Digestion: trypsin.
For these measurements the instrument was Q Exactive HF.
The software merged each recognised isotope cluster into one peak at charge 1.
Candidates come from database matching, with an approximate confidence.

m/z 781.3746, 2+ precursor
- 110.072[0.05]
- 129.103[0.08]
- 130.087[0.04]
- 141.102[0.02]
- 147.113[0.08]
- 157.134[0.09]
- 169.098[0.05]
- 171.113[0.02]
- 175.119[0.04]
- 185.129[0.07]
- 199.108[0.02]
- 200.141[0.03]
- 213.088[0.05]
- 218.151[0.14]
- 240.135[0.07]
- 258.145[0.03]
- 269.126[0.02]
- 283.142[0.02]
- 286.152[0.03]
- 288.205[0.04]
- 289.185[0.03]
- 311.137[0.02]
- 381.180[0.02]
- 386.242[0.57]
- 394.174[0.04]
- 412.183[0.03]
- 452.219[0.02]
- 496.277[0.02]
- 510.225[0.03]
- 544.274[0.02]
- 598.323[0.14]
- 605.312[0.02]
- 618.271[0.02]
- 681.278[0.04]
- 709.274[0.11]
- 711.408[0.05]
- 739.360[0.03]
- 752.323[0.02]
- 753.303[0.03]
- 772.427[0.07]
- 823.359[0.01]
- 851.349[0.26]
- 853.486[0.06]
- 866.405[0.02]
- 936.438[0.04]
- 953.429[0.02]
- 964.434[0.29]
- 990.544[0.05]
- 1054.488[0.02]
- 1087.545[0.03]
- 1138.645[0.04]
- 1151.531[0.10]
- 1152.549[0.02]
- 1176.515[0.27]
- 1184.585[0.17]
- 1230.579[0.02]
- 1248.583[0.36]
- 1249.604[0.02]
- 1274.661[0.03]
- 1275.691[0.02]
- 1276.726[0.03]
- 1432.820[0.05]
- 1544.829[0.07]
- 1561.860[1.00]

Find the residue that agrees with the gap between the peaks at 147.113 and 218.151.
Here the gap is 71.038, a match for alanine (A) with its residue mass of 71.037.

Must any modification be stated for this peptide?
Yes (cyclisation to pyroglutamate on the N-terminus and carbamidomethylation on C6).

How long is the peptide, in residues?
16 residues in total.

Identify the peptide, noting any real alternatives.
[Gln->pyro-Glu]-QGAATC[Carbamidomethyl]HAALPDPAAK (secure, 99%)

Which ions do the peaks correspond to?
110.072 H immonium, 129.103 y1-H2O, 130.087 y1-NH3, 141.102 internal-PA-CO, 147.113 y1, 157.134 internal-AL-CO, 169.098 internal-PA, 185.129 internal-AL, 200.141 y2-H2O, 213.088 internal-PD, 218.151 y2, 240.135 internal-PAA, 283.142 a4, 289.185 y3, 311.137 b4, 381.180 internal-PDPA, 386.242 y4, 394.174 b5-H2O, 412.183 b5, 452.219 internal-PDPAA, 598.323 y6, 681.278 a7, 709.274 b7, 711.408 y7, 823.359 a9, 851.349 b9, 853.486 y9, 936.438 a10, 964.434 b10, 990.544 y10, 1176.515 b12